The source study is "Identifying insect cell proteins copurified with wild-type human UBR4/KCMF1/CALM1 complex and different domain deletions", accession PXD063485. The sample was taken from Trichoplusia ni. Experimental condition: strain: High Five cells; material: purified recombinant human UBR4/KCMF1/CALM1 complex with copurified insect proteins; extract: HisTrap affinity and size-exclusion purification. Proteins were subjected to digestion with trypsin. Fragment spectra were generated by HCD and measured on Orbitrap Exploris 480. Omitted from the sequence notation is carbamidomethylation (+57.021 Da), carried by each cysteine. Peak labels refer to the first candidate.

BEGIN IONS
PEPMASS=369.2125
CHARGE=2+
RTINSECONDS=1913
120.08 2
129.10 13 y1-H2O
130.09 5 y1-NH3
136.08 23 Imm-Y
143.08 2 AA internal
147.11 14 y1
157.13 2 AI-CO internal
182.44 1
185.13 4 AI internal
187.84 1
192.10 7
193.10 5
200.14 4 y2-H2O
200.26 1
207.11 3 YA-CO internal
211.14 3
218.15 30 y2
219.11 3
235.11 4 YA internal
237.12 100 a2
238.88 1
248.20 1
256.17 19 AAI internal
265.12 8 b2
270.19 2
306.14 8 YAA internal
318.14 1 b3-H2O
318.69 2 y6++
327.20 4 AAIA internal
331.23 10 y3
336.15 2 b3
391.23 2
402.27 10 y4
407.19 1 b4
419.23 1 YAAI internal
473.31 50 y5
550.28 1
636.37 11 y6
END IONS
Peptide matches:
  TYAAIAK (99%)
Modifications: none | Elemental formula: C34H56N8O10 | Theoretical neutral mass: 736.4119 Da | Explained intensity: 92% | Cleavages seen: 6 of 6 | Observed mass: 736.410 Da